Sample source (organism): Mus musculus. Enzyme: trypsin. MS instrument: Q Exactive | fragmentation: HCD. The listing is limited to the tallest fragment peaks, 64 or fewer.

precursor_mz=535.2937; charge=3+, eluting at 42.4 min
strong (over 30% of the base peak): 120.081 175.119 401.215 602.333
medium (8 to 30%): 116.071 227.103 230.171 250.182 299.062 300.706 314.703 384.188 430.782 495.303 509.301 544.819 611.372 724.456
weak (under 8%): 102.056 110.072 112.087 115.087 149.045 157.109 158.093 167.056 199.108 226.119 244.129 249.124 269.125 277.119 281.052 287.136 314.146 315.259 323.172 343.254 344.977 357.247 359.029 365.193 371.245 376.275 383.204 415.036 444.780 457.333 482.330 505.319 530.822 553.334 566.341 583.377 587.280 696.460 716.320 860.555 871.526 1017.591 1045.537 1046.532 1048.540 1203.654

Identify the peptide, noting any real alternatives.
* [TMT6plex]-LRELFEADPER (0.99)

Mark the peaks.
102.056 is imm E, 112.087 is imm R-NH3, 120.081 is imm F, 157.109 is y1-H2O, 158.093 is y1-NH3, 175.119 is y1, 199.108 is internal-PE-CO, 227.103 is internal-PE, 230.171 is cleaved tag, 249.124 is internal-FE-CO, 250.182 is b2^2, 277.119 is internal-FE, 287.136 is y2-NH3, 314.703 is b3^2, 315.259 is a1, 343.254 is b1, 371.245 is b4^2, 383.204 is y3-H2O, 384.188 is y3-NH3, 401.215 is y3, 444.780 is b5^2, 482.330 is b2-NH3, 509.301 is b6^2, 544.819 is b7^2, 587.280 is y5, 602.333 is b8^2, 611.372 is b3-NH3, 716.320 is y6, 724.456 is b4-NH3, 871.526 is b5-NH3, 1017.591 is b6, 1203.654 is b8

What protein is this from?
Glucose-6-phosphate isomerase (Gpi, P06745), residues 26 to 36 (shared; other genes: 1).

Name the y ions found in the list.
y1, y3, y5 and y6.